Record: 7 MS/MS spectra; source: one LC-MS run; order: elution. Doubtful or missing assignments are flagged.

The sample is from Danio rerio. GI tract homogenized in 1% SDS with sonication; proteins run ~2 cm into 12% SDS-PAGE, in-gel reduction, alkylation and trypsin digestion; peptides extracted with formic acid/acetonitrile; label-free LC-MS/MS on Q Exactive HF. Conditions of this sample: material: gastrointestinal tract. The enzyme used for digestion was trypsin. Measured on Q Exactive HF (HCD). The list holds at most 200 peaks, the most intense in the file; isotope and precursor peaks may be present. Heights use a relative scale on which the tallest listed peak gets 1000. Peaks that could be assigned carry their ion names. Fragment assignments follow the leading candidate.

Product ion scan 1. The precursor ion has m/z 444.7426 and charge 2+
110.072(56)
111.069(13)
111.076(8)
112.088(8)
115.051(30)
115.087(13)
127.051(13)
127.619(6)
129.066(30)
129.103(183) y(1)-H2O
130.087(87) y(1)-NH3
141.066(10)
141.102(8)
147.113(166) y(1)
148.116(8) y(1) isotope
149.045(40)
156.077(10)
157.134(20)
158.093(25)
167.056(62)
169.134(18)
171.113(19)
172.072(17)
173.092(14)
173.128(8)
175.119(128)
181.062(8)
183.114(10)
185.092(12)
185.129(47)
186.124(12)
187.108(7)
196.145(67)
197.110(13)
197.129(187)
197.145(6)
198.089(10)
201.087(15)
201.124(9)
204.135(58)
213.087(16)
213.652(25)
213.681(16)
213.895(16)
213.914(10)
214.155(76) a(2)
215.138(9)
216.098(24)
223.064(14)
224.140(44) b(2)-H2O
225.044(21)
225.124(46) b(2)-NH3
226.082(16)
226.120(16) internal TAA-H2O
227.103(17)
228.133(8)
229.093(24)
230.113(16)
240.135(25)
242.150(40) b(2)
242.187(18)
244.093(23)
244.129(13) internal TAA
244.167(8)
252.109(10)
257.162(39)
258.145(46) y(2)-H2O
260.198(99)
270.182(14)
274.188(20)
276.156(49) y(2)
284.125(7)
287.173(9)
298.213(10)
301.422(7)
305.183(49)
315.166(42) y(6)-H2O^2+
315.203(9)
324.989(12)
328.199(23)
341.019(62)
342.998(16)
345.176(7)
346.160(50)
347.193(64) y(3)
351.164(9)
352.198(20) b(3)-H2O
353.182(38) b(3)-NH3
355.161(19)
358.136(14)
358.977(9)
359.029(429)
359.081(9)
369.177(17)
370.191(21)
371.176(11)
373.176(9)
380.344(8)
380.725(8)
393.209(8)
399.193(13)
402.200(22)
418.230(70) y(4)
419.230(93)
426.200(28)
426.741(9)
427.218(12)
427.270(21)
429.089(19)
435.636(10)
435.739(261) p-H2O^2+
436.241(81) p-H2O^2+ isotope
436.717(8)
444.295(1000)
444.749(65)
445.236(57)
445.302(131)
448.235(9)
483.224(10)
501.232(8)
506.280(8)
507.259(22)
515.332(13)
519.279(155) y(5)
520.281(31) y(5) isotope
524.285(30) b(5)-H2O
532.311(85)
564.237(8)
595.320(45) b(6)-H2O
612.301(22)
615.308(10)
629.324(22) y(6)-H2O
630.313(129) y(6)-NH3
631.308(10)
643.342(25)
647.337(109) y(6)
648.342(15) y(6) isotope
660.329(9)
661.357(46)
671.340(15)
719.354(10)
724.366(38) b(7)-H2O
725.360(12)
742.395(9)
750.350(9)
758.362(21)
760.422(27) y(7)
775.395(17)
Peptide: QLQTAAEK
Est. probability: 99%

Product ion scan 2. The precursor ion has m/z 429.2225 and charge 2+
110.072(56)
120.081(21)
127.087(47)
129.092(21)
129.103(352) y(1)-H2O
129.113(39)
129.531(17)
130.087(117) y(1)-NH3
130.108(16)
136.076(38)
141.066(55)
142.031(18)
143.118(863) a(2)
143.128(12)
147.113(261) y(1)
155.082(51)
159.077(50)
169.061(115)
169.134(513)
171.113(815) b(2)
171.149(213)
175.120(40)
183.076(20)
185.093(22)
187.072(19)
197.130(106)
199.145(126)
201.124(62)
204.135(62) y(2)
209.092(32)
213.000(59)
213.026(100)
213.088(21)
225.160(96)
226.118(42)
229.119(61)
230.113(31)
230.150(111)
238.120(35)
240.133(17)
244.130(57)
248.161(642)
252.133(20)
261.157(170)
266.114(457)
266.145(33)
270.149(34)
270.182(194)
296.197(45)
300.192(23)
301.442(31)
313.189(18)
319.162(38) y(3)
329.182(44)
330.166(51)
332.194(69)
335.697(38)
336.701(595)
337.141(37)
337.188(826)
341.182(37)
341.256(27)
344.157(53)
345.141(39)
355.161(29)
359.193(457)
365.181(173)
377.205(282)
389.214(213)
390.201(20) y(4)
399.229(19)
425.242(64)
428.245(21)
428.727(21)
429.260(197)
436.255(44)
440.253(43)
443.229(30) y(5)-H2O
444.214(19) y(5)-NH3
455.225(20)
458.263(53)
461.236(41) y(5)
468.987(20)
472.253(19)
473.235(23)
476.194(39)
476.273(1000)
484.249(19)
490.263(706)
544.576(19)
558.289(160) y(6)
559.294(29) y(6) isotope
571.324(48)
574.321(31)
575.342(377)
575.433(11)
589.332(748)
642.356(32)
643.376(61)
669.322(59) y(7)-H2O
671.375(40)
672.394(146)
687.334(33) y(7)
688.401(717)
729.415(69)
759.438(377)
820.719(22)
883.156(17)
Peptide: GIEPAADGK
Est. probability: 95%

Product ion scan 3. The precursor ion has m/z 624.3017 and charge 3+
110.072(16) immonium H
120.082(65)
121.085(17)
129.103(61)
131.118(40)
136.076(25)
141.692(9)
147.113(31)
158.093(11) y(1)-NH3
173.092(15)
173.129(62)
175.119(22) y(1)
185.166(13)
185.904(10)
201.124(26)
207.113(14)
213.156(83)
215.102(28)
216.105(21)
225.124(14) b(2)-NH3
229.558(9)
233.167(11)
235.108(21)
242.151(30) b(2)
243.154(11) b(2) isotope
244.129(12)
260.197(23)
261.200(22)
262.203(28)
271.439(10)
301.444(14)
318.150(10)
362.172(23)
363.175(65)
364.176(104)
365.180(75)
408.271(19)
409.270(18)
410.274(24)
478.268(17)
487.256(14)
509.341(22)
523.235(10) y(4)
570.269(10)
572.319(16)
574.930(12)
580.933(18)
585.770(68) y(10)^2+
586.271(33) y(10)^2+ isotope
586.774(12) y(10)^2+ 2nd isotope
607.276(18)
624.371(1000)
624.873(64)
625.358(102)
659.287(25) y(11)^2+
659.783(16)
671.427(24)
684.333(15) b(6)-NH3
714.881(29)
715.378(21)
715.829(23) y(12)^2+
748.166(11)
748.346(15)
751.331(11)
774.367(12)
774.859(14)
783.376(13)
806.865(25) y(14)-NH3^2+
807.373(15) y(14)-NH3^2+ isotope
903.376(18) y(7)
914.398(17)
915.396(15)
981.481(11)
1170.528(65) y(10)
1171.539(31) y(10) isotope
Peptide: LQQALM(+15.99)PAVDH(+57.02)ATC(+57.02)SR
Est. probability: 25%
Alternative assignments: LQQALM(+15.99)PAVD(+57.02)HATC(+57.02)SR 10%

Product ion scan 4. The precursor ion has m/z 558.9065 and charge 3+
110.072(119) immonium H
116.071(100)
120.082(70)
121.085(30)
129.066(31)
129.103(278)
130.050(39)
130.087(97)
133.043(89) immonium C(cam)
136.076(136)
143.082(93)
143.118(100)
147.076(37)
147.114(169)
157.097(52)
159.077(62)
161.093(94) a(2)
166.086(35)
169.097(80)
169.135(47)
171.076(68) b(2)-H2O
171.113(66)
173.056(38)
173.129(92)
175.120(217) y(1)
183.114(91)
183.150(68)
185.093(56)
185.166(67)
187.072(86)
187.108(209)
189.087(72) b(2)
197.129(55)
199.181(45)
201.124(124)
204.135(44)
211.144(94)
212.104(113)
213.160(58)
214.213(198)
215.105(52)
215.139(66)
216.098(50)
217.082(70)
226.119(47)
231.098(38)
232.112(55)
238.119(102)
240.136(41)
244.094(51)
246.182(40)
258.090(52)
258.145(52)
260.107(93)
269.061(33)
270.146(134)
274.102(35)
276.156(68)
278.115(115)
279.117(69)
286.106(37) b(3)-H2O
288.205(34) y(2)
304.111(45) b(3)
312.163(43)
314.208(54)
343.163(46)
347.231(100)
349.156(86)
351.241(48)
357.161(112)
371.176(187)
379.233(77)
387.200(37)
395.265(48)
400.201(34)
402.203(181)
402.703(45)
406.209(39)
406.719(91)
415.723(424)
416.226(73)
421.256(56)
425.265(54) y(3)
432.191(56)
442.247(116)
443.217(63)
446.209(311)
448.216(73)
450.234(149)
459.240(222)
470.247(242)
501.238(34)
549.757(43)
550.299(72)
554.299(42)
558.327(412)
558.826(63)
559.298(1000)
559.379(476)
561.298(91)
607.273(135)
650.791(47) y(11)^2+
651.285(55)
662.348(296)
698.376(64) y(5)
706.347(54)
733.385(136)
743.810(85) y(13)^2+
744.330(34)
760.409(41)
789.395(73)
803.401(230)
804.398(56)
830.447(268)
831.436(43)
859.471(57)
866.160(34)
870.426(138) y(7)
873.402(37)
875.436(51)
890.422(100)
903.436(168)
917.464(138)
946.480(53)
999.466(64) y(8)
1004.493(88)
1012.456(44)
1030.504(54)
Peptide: STDAGDEEGDC(+57.02)LHIR
Est. probability: 85%

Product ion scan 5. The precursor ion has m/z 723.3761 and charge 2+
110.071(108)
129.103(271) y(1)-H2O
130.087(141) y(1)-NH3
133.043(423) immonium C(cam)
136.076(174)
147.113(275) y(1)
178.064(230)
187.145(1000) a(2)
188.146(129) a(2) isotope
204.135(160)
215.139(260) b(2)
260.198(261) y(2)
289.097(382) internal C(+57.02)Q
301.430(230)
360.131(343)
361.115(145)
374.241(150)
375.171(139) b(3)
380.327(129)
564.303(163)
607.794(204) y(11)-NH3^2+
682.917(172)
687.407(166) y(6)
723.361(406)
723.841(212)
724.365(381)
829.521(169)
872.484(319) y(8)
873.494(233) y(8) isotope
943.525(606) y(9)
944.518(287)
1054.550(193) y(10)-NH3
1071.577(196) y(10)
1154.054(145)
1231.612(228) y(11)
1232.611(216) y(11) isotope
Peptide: TIC(+57.02)QANAVNDVIK
Est. probability: 99%

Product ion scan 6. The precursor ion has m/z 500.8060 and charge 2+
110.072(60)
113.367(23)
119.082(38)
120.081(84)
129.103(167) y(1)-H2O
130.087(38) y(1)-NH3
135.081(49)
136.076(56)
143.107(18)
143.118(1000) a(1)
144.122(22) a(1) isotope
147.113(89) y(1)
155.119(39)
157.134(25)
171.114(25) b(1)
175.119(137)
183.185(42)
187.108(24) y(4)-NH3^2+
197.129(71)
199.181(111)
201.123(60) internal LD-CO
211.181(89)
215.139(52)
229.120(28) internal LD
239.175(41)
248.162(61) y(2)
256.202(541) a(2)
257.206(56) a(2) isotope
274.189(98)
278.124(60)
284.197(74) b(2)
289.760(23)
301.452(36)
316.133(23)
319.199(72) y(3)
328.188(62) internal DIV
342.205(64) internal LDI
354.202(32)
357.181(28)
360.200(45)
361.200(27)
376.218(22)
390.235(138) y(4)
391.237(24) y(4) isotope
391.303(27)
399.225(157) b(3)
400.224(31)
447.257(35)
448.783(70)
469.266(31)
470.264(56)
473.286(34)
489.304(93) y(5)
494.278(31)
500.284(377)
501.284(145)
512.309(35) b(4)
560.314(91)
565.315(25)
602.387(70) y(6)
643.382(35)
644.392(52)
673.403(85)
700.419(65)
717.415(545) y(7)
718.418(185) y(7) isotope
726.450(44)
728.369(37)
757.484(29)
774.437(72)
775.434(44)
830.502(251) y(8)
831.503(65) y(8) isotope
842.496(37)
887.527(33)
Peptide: (+57.02)-LLDIVAATK
Est. probability: 85%

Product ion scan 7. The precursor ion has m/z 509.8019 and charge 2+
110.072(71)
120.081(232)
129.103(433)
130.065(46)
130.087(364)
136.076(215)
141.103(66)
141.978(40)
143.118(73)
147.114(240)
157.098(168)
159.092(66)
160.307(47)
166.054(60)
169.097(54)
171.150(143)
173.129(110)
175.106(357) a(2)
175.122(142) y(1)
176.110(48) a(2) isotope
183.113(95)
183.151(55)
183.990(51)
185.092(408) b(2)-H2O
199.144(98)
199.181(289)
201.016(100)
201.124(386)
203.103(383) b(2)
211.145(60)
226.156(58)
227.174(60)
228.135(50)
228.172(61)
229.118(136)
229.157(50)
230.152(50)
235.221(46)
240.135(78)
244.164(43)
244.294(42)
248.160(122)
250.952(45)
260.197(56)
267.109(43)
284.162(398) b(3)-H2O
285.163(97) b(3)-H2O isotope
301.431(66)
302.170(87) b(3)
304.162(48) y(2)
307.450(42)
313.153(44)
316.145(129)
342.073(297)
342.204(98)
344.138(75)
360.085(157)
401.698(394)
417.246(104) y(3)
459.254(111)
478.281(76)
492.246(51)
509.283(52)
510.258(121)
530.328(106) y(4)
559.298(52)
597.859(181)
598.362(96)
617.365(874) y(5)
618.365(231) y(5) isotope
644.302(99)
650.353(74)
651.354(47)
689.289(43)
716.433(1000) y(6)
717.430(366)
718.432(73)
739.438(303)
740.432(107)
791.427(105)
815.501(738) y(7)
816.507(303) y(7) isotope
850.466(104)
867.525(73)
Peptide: TTVVSLLER with an M+1 precursor
Est. probability: 99%